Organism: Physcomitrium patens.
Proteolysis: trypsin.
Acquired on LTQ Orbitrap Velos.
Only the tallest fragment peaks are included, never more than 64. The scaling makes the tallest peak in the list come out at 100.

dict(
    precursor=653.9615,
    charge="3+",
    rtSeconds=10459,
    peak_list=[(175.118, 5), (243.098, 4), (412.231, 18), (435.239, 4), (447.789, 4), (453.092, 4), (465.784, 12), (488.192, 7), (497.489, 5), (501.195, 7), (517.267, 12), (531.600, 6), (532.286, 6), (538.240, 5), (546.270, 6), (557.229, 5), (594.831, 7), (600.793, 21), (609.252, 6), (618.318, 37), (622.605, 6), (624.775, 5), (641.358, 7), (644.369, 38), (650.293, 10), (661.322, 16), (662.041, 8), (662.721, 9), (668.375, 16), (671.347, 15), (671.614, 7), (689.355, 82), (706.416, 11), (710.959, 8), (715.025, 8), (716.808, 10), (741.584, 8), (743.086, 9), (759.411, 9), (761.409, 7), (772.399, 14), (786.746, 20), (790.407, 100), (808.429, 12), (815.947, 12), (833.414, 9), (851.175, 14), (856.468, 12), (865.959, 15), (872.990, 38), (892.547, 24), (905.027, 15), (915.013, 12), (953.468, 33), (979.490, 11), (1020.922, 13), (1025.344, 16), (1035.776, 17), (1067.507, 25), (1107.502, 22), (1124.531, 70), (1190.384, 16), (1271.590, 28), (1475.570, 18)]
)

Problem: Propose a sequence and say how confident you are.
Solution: [Acetyl]-AESNGTSFGNYTATNLDR (almost certain)

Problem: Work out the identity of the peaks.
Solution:
- 175.12: y1
- 517.27: y4
- 618.32: y5
- 689.36: y6
- 790.41: y7
- 953.47: y8
- 1067.51: y9
- 1124.53: y10
- 1271.59: y11
- 243.10: b2
- 501.20: b5
- 671.35: y6-H2O
- 772.40: y7-H2O
- 1107.50: y10-NH3